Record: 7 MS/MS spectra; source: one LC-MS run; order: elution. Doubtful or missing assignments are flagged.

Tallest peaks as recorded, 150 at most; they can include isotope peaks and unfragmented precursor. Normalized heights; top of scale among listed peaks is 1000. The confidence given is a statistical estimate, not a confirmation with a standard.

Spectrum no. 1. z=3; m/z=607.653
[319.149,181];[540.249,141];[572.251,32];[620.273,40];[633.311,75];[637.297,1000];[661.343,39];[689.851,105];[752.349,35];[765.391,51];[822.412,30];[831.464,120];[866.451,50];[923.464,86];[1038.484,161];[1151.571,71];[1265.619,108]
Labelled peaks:
  540.249 y(4)
  637.297 y(5)
  319.149 y(5)²⁺
  822.412 y(6)
  923.464 y(7)
  1038.484 y(8)
  1151.571 y(9)
  1265.619 y(10)
  633.311 y(10)²⁺
  689.851 y(11)²⁺
  620.273 y(5)-NH3
Match: VETLLNLDTK(+57.02)PYSDR, 0.60; alternatively VETLLNLD(+57.02)TKPYSDR, 0.10
Measured neutral mass: 1819.937 Da

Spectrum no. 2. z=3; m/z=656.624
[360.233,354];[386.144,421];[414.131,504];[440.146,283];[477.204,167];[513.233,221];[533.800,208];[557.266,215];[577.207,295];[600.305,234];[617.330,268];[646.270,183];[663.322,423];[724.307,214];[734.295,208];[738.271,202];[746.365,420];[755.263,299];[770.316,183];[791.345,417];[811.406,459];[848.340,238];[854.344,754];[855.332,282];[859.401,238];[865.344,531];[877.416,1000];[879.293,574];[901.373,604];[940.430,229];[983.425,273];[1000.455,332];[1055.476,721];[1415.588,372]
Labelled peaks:
  360.233 y(3)
  617.330 y(5)
  770.316 y(6)
  901.373 y(7)
  1000.455 y(8)
  557.266 y(9)²⁺
  724.307 b(6)
  855.332 b(7)
  600.305 y(5)-NH3
  983.425 y(8)-NH3
  791.345 b(7)-CH4SO
Match: LM(+15.99)EYGNMLVMEQENVK + an aluminium ion in place of three protons (+23.958 Da) (site open), 0.30; alternatively LMEYGNM(+15.99)LVMEQENVK with an aluminium ion in place of three protons (+23.958 Da); the site is not settled, 0.05
Measured neutral mass: 1966.850 Da

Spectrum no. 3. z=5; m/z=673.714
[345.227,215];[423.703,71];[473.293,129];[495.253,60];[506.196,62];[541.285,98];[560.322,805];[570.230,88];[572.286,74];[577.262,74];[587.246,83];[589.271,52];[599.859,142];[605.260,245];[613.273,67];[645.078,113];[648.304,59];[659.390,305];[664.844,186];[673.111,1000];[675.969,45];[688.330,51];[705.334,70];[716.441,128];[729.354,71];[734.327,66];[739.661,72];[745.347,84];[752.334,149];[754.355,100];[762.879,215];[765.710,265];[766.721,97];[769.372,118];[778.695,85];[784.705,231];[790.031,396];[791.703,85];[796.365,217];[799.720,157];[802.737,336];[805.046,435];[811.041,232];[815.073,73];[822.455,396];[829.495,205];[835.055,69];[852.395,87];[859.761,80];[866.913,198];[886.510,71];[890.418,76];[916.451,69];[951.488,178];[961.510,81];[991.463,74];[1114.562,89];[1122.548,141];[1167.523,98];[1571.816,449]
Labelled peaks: no assignments
Match: unknown
Measured neutral mass: 3363.534 Da

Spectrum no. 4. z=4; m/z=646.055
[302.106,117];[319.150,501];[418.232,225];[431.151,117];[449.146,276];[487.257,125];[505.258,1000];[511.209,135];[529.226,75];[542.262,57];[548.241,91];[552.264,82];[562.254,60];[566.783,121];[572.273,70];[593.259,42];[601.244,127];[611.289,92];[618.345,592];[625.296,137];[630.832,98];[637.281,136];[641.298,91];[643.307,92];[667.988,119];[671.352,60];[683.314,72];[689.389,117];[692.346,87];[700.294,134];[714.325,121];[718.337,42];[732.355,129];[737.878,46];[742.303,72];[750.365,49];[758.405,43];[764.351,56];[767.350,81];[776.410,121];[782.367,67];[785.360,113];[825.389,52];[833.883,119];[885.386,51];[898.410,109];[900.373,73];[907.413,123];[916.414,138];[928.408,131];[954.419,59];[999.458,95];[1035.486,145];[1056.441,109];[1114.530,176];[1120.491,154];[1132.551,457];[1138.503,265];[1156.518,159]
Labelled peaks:
  418.232 y(4)
  505.258 y(5)
  618.345 y(6)
  689.389 y(7)
  776.410 y(8)
  1035.486 y(11)
  1132.551 y(12)
  566.783 y(12)²⁺
  630.832 y(13)²⁺
  785.360 y(16)²⁺
  562.254 y(17)³⁺
  916.414 y(18)²⁺
  611.289 y(18)³⁺
  667.988 y(20)³⁺
  637.281 b(6)
  750.365 b(7)
  487.257 y(5)-H2O
  758.405 y(8)-H2O
  1114.530 y(12)-H2O
  671.352 y(14)-H2O²⁺
  833.883 y(17)-H2O²⁺
  907.413 y(18)-H2O²⁺
  732.355 b(7)-H2O
Match: YDSTLGIFDADVKPSGDSALSVDGK, carrying an aluminium ion in place of three protons (+23.958 Da) at an undetermined site, 0.90
Measured neutral mass: 2580.191 Da

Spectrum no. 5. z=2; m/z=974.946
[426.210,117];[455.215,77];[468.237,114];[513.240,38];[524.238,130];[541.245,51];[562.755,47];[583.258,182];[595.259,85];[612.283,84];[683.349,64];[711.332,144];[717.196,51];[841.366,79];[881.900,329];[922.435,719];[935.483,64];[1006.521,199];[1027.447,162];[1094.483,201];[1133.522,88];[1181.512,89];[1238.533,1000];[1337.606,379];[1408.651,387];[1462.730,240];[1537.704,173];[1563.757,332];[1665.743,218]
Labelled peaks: no assignments
Match: unassigned
Measured neutral mass: 1947.877 Da

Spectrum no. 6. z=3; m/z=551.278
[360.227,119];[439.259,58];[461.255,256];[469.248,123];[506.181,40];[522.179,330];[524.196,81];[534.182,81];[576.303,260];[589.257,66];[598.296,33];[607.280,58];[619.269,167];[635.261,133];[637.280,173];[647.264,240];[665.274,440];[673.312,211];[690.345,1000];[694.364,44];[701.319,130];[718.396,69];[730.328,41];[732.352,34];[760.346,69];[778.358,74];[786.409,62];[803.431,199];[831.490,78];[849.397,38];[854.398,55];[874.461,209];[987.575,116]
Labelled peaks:
  360.227 y(4)
  576.303 y(6)
  690.345 y(7)
  803.431 y(8)
  874.461 y(9)
  665.274 b(6)
  778.358 b(7)
  849.397 b(8)
  673.312 y(7)-NH3
  786.409 y(8)-NH3
  534.182 b(5)-H2O
  647.264 b(6)-H2O
  760.346 b(7)-H2O
  637.280 a(6)
  439.259 int(PLDI)
Match: DSPLDIIAINDTGGVK with an aluminium ion in place of three protons (+23.958 Da); the site is not settled, 0.40
Measured neutral mass: 1650.812 Da

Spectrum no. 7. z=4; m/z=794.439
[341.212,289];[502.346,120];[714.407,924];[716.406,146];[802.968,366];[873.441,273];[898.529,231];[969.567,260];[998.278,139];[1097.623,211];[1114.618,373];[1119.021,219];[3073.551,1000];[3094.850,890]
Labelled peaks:
  714.407 y(6)
  898.529 y(8)
  969.567 y(9)
  1097.623 y(10)
  802.968 y(15)²⁺
  341.212 b(3)
  873.441 b(8)
Match: VLQAAQDFLQINNNPPTVIQAAIPDILEK with an M+1 precursor, 0.85
Chemical formula: C143H233N37O44
Measured neutral mass: 3173.727 Da (M+1 peak)

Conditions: The sample derives from Arabidopsis thaliana. Sample details: strain: Col-0; time: 2.5 weeks growth; medium: soil, 16 hour photoperiod. For digestion, trypsin was used. What were the spectra measured on? Q Exactive.